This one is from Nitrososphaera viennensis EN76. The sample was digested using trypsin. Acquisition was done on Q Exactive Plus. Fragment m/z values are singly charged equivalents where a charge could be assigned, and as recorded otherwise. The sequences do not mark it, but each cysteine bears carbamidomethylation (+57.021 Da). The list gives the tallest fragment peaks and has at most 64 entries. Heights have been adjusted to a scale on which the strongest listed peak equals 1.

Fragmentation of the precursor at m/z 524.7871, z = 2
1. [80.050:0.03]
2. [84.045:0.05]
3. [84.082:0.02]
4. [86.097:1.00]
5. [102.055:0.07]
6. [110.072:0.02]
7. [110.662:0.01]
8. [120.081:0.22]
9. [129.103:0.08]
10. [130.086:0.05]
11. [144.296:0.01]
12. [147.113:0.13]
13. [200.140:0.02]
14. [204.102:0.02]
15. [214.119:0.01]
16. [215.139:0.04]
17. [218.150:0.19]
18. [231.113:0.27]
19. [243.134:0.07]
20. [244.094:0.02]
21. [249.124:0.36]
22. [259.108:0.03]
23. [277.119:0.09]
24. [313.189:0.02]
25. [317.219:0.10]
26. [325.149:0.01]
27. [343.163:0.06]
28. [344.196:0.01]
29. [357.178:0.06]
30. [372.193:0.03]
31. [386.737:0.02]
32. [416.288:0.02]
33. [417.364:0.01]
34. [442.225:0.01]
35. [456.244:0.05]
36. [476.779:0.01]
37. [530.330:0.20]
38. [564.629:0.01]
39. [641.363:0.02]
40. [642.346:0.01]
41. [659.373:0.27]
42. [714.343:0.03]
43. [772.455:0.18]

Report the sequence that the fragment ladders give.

Precursor neutral mass is 1047.560 Da (m/z 524.7871, charge state 2+).

y ladder from the C-terminus, baseline water + proton = 19.018:
y1 147.113: +128.095 = K
y2 218.150: +71.037 = A
y3 317.219: +99.069 = V
y4 416.288: +99.069 = V
y5 530.330: +114.042 = N
y6 659.373: +129.043 = E
y7 772.455: +113.082 = L/I
From the final y ion to the full peptide (MH+): 276.11 = perhaps E + F (order unknown)

Partial sequence: <gap 276.11>LENVVAK. Read L as L or I.

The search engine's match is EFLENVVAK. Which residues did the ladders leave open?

276.11 = EF (calculated 276.111)
Peptide mass: 1047.560 Da (calculated).

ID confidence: 99%
Explained peaks: imm. E-18 (84.045), imm. K-17 (84.082), imm. L/I (86.097), a1 (102.055), imm. F (120.081), y1-18 (129.103), y1-17 (130.086), y1 (147.113), y2-18 (200.140), int NV (214.119), int LE-28 (215.139), y2 (218.150), int LE (243.134), int EN (244.094), a2 (249.124), b2-18 (259.108), b2 (277.119), int NVV (313.189), y3 (317.219), int ENV-18 (325.149), int ENV (343.163), int LEN (357.178), b3-18 (372.193), y7^2 (386.737), y4 (416.288), int LENV (456.244), y5 (530.330), y6-18 (641.363), y6-17 (642.346), y6 (659.373), b6-18 (714.343), y7 (772.455)